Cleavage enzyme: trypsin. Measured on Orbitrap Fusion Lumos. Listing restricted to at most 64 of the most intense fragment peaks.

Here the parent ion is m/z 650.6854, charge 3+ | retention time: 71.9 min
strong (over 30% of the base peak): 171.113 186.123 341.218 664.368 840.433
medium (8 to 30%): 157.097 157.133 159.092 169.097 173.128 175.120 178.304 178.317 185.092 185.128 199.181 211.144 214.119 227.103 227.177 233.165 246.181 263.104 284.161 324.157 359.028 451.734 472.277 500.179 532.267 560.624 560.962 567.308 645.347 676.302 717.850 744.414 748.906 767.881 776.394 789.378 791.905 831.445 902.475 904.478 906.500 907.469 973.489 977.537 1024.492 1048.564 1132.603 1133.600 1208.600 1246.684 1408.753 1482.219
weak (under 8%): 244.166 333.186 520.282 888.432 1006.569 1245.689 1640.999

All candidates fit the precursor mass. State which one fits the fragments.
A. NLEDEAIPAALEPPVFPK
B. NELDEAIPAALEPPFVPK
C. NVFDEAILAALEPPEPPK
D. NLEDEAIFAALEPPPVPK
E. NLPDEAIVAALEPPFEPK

C. Series b and y, matched ions: 2 for A, 2 for B, 14 for C, 1 for D and 2 for E.

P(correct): 0.90
Identified fragments:
y6+: 664.368
y3+: 341.218
a2+: 186.123
y3++: 171.113
y9+: 977.537
b7+: 789.378
y5+: 567.308
internal EPP: 324.157
y10+: 1048.564
y8+: 906.500
b9+: 973.489
b6+: 676.302
b2+: 214.119
y5++: 284.161
y7-NH3+: 776.394
b8+: 902.475
y2+: 244.166
a3+: 333.186